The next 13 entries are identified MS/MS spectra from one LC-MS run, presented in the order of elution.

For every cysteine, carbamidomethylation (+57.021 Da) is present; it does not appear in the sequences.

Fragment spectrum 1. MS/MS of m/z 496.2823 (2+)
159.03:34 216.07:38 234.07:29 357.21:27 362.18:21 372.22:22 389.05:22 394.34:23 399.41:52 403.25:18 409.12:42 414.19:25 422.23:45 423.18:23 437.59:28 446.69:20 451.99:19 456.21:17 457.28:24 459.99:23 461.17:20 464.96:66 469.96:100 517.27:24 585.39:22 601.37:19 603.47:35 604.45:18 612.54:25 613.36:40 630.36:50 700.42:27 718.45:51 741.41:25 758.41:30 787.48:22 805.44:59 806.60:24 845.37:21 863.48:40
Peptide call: WSDKIKSK (99%)
Fragment ions:
234.07,y2
362.18,y3
603.47,y5
718.45,y6
805.44,y7
403.25,y7^2+
389.05,b3
517.27,b4
630.36,b5
758.41,b6
845.37,b7
457.28,y4-H2O
585.39,y5-H2O
700.42,y6-H2O
787.48,y7-H2O
741.41,b6-NH3
604.45,y5 M+1
806.60,y7 M+1

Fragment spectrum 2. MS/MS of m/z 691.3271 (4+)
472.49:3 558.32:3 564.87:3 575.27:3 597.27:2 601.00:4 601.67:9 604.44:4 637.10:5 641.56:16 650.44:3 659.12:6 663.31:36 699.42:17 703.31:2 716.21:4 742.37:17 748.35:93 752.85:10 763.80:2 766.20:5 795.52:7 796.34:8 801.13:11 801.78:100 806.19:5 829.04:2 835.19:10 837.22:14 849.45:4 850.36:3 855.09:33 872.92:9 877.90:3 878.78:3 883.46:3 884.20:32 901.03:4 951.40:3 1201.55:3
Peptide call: (ac)-ASCCPTSRGAAASNKSYTFKGKEIE (99%)
Fragment ions:
575.27,y5
703.31,y6
951.40,y8
766.20,y13^2+
837.22,y15^2+
872.92,y16^2+
901.03,y17^2+
748.35,y21^3+
855.09,y23^3+
884.20,y24^3+
806.19,b7
835.19,b23^3+
801.78,y14^2+ or y22^3+

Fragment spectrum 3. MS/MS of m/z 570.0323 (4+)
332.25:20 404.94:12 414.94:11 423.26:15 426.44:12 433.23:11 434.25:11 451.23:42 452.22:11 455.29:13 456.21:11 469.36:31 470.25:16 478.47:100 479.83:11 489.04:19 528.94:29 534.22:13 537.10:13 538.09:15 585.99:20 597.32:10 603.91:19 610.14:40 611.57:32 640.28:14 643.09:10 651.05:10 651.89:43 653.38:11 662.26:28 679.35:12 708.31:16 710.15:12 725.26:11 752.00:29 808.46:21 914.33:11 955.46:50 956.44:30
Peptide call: NKAHPDISLNMTPNFKPSHE (99%)
Fragment ions:
469.36,y4
597.32,y5
955.46,y8
478.47,y8^2+
528.94,y9^2+
708.31,y12^2+
914.33,y16^2+
451.23,b4
332.25,b6^2+
489.04,b9^2+
611.57,b11^2+
662.26,b12^2+
433.23,b4-H2O
452.22,b4 M+1
956.44,y8 M+1

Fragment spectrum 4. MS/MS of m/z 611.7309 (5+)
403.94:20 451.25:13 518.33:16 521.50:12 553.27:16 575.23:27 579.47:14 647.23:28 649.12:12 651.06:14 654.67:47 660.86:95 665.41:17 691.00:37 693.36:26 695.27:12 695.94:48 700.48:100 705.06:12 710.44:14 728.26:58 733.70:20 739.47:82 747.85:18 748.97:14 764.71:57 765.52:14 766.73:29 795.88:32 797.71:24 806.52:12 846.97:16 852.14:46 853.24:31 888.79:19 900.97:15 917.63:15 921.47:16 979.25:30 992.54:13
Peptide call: KEPFYVSKDKKDISAVNLADLNKRFE (99%)
Fragment ions:
451.25,y3
579.47,y4
693.36,y5
806.52,y6
403.94,y6^2+
921.47,y7
992.54,y8
795.88,y14^2+
654.67,y17^3+
764.71,y20^3+
797.71,y21^3+
852.14,y22^3+
900.97,y23^3+
665.41,b5
733.70,b12^2+

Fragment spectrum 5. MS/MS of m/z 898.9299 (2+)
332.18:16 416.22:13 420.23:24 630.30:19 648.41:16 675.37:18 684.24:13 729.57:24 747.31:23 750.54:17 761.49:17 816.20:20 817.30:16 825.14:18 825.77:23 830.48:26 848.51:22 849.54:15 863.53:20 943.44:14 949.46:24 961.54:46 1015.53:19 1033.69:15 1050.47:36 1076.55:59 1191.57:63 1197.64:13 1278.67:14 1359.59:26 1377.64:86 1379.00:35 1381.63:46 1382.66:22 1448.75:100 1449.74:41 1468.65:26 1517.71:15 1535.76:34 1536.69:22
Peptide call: VTKSPSFTLDDSVASNE (99%)
Fragment ions:
420.23,y4
949.46,y9
1050.47,y10
1197.64,y11
1381.63,y13
1468.65,y14
416.22,b4
747.31,b7
848.51,b8
961.54,b9
1076.55,b10
1191.57,b11
1278.67,b12
1377.64,b13
1448.75,b14
1535.76,b15
332.18,y3-NH3
830.48,b8-H2O
943.44,b9-H2O
1517.71,b15-H2O
1382.66,y13 M+1
1449.74,b14 M+1
1536.69,b15 M+1

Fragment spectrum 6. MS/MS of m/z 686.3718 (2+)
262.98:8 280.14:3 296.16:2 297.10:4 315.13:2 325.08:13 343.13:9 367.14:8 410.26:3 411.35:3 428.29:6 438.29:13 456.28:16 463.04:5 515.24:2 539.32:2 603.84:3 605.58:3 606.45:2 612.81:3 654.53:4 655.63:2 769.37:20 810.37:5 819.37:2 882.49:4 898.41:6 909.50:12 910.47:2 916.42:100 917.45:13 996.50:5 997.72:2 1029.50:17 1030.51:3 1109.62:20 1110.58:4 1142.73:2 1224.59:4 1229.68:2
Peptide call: AASIIPKEVSLDE (99%)
Fragment ions:
262.98,y2
463.04,y4
819.37,y7
410.26,y7^2+
916.42,y8
1029.50,y9
1229.68,y11
343.13,b4
456.28,b5
810.37,b8
909.50,b9
996.50,b10
1109.62,b11
1224.59,b12
612.81,b12^2+
898.41,y8-H2O
325.08,b4-H2O
438.29,b5-H2O
315.13,a4
428.29,a5
910.47,b9 M+1
917.45,y8 M+1
1030.51,y9 M+1
1110.58,b11 M+1

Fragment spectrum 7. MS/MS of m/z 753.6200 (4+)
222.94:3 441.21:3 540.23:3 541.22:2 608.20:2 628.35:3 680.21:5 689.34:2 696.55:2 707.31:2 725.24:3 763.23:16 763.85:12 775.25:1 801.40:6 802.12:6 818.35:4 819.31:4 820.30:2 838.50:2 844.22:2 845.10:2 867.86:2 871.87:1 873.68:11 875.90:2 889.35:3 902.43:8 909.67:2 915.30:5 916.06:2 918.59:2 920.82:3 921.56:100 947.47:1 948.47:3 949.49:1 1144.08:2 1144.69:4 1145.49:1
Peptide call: SYGSSQDPPEKSFPICTLKNFPNRIE (90%)
Fragment ions:
628.35,y5
889.35,y7
1144.08,y19^2+
763.23,y19^3+
921.56,y24^3+
725.24,b7
222.94,a2

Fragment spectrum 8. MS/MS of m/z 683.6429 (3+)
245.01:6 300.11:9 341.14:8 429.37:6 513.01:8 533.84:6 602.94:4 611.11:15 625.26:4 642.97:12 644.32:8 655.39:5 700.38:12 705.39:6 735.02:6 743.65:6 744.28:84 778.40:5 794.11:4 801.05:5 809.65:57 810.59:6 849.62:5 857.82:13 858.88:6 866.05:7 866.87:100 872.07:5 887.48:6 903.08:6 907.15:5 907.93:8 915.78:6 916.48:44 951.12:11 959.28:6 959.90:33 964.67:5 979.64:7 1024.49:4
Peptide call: MSVNMSDFLHDQATRAPE (99%)
Fragment ions:
245.01,y2
644.32,y6
887.48,y8
1024.49,y9
513.01,y9^2+
642.97,y11^2+
700.38,y12^2+
744.28,y13^2+
809.65,y14^2+
866.87,y15^2+
611.11,y16^3+
959.90,y17^2+
903.08,b16^2+
300.11,b3-H2O
857.82,y15-H2O^2+ or y15-NH3^2+

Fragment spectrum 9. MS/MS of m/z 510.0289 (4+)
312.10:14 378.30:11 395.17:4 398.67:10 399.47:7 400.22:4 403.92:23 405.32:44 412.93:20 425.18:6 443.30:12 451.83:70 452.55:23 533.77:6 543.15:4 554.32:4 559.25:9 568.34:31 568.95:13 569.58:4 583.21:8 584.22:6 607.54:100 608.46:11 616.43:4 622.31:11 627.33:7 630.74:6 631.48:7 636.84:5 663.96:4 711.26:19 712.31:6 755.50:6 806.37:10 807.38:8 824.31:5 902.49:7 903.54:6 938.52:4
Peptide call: (ac)-MNHGTKIPVDPFRIIKE (99%)
Fragment ions:
902.49,y7
451.83,y7^2+
607.54,y10^2+
405.32,y10^3+
663.96,y11^2+
622.31,y16^3+
425.18,b3
583.21,b5
711.26,b6
824.31,b7
412.93,b7^2+
568.34,b10^2+
806.37,b7-H2O
452.55,b8-H2O^2+ or b8-NH3^2+
559.25,y9^2+ or b10-H2O^2+
712.31,b6 M+1

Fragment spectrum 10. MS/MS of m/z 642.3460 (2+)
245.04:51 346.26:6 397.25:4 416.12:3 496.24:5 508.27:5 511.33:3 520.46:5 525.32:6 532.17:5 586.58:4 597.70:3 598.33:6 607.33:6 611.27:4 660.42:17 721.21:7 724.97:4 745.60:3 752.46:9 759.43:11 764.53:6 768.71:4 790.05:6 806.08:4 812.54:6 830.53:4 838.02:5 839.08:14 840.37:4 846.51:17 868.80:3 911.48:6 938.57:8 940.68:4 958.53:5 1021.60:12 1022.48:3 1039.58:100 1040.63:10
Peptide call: LLVQAVQDATPE (99%)
Fragment ions:
245.04,y2
346.26,y3
532.17,y5
660.42,y6
759.43,y7
830.53,y8
958.53,y9
525.32,b5
752.46,b7
938.57,b9
1039.58,b10
812.54,y8-H2O
508.27,b5-NH3
607.33,b6-NH3
1021.60,b10-H2O
1040.63,b10 M+1

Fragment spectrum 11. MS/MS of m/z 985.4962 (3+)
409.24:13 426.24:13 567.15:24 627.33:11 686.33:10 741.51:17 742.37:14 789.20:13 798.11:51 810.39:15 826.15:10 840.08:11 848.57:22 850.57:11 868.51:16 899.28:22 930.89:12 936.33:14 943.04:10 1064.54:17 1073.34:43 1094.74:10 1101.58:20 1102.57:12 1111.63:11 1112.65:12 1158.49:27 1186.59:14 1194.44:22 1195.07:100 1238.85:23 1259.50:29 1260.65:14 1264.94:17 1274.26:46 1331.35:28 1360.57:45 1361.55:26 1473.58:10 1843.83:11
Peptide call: KVVVSNKIVGSPCLLTTGQYGWSANM(ox)E (90%)
Fragment ions:
409.24,y3
567.15,y5
810.39,y7
1158.49,y10
1259.50,y11
1360.57,y12
1473.58,y13
1843.83,y16
426.24,b4
627.33,b6
868.51,b8
1111.63,b11
741.51,b14^2+
798.11,b15^2+
848.57,b16^2+
899.28,b17^2+
1073.34,b20^2+
1195.07,b22^2+
826.15,b23^3+
850.57,b8-H2O
1094.74,b11-NH3
789.20,b15-H2O^2+
1064.54,b20-H2O^2+ or b20-NH3^2+
1101.58,y9 or b21^2+
1264.94,b24-H2O^2+ or y23^2+
1260.65,y11 M+1
1361.55,y12 M+1

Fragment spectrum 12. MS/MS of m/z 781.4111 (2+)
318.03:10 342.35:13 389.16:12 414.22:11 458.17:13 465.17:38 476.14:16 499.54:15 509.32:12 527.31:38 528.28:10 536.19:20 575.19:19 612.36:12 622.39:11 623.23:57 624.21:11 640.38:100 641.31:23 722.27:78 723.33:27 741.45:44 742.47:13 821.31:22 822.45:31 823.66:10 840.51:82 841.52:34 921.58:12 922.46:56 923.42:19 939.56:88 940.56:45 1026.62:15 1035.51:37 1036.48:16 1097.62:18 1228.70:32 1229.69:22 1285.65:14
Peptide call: GKDLIITVVSAMGEE (99%)
Fragment ions:
465.17,y4
536.19,y5
623.23,y6
722.27,y7
821.31,y8
922.46,y9
1035.51,y10
414.22,b4
527.31,b5
640.38,b6
741.45,b7
840.51,b8
939.56,b9
1026.62,b10
1097.62,b11
1228.70,b12
1285.65,b13
509.32,b5-H2O
622.39,b6-H2O
822.45,b8-H2O
921.58,b9-H2O
612.36,a6
528.28,b5 M+1
624.21,y6 M+1
641.31,b6 M+1
723.33,y7 M+1
742.47,b7 M+1
841.52,b8 M+1
923.42,y9 M+1
940.56,b9 M+1
1036.48,y10 M+1
1229.69,b12 M+1

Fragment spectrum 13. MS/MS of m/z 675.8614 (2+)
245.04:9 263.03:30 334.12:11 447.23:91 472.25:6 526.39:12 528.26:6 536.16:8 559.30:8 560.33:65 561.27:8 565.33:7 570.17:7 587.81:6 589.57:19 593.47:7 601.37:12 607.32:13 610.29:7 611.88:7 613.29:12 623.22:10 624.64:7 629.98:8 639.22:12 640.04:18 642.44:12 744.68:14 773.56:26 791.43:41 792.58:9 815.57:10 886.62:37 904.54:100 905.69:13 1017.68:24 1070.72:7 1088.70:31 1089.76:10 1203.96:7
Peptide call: LATSYAALILADE (99%)
Fragment ions:
263.03,y2
334.12,y3
447.23,y4
560.33,y5
815.57,y8
536.16,b5
607.32,b6
791.43,b8
904.54,b9
1017.68,b10
1088.70,b11
245.04,y2-H2O
773.56,b8-H2O
886.62,b9-H2O
1070.72,b11-H2O
561.27,y5 M+1
792.58,b8 M+1
905.69,b9 M+1
1089.76,b11 M+1

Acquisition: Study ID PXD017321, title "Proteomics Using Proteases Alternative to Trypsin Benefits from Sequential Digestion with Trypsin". The analysed material came from Schizosaccharomyces pombe OY26. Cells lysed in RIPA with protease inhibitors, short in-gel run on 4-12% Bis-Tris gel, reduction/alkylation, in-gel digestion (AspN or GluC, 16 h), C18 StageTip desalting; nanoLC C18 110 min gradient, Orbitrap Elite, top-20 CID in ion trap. Recorded for this sample: strain: oy26; material: whole cell lysate; extract: in-gel digest with GluC. enzyme=Glu-C. Mass spectrometer: LTQ Orbitrap Elite. Fragmentation method: CID. Fragment masses are of low resolution, good to about 0.5 m/z.